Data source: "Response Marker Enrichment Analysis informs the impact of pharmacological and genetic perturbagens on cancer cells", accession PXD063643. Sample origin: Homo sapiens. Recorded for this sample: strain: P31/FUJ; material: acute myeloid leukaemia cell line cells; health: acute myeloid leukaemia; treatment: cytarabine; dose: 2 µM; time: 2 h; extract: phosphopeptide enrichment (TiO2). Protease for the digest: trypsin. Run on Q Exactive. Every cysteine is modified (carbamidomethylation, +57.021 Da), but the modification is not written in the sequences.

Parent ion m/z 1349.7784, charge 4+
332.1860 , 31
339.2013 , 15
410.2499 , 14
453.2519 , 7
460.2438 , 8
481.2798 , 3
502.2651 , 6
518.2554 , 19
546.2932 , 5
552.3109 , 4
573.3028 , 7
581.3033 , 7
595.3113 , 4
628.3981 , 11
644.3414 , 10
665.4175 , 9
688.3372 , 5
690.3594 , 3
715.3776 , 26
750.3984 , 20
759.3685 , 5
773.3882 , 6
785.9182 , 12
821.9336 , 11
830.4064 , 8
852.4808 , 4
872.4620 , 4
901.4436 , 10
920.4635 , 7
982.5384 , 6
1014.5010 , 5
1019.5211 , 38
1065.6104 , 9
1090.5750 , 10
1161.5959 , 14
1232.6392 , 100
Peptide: none found